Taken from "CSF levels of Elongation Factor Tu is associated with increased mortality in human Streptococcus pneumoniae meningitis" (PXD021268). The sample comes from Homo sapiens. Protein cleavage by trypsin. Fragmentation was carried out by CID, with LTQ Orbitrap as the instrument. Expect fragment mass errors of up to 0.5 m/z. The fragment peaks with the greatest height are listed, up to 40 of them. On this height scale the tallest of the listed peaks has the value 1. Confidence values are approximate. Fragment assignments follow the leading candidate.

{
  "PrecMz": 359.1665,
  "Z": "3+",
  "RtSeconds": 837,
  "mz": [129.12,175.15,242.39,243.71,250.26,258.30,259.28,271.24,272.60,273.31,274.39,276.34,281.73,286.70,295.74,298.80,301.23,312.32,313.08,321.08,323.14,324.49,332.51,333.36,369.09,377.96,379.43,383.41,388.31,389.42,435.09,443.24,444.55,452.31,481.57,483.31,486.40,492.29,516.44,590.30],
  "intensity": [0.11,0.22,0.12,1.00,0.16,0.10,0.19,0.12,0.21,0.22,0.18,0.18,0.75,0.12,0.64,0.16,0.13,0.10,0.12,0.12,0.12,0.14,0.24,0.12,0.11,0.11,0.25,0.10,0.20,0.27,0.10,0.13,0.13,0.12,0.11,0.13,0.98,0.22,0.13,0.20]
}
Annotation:
243.71 → y4++
276.34 → y2
295.74 → b4++
301.23 → b2
388.31 → y6++
389.42 → y3
452.31 → y7++
486.40 → y4
590.30 → b4
Peptide: [Carbamidomethyl]-DKC[Carbamidomethyl]EPLEK [moderate, 70%] or D[Carbamidomethyl]KC[Carbamidomethyl]EPLEK [very weak, 15%]
The peaks do not settle the modification site.
Measured neutral mass: 1074.478 Da